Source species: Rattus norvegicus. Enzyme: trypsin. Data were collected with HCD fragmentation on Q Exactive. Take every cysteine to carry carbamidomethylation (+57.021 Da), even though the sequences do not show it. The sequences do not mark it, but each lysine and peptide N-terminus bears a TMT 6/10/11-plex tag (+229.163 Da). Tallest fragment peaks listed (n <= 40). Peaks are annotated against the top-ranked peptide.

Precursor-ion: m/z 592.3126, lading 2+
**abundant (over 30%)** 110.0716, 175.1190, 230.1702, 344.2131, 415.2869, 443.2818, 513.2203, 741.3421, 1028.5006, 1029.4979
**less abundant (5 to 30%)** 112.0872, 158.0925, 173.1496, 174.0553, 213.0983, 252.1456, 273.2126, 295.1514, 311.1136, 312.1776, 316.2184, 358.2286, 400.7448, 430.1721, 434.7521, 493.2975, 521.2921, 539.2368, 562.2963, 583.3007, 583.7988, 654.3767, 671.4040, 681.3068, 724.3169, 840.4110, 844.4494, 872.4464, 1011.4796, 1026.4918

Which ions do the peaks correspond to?
110.0716 imm(H) | 112.0872 imm(R-NH3) | 158.0925 y1-NH3 | 175.1190 y1 | 230.1702 cleaved tag | 295.1514 y2-NH3 | 312.1776 y2 | 316.2184 a1 | 344.2131 b1 | 415.2869 a2 | 430.1721 int PNW[Dioxidation] | 443.2818 b2 | 513.2203 y3-NH3 | 583.3007 precursor-H2O++ | 583.7988 precursor-NH3++ | 654.3767 b4 | 724.3169 y5-NH3 | 741.3421 y5 | 840.4110 y6 | 844.4494 a5 | 872.4464 b5

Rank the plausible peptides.
1. NVPNW[Dioxidation]HR - good, 90%

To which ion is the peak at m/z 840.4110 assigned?
m/z 840.4110 is identified as y6, representing the last 6 residues (VPNWHR), charge 1+.

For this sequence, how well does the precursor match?
The deviation from the calculated m/z of 592.3121 is +0.8 ppm.

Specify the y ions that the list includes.
y1, y2, y5 and y6.